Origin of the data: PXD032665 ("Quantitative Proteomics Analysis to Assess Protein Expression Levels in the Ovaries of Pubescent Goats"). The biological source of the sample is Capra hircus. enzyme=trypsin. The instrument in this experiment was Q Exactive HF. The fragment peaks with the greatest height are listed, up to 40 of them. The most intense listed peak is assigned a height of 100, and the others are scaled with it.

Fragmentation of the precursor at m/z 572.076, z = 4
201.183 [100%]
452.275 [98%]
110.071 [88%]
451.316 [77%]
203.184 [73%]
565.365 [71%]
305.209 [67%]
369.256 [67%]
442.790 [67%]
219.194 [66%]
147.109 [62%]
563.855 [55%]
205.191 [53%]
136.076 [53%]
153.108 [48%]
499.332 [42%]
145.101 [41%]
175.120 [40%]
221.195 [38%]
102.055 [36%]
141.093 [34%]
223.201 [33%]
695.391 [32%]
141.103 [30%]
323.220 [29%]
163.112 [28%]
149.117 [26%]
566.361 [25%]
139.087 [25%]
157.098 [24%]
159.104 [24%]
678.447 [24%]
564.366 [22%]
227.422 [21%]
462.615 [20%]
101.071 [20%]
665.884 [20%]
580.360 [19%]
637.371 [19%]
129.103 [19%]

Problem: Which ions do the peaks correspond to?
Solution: y_1 (451.316) | cleaved tag (305.209) | b_1++ (369.256) | b_2++ (442.790) | b_4++ (563.855) | b_3++ (499.332) | imm. E (102.055) | y_3 (695.391) | b_6++ (665.884) | y_2 (580.360) | b_5++ (637.371)

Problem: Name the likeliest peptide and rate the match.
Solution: (+304.21)-K(+304.21)FIEM(+15.99)GFIDEK(+304.21), 99%

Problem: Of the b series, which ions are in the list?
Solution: b1, b2, b3, b4, b5 and b6.

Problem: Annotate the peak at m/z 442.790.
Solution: You are looking at b_2++ at m/z 442.790, which corresponds to the first 2 residues (KF), charge 2+.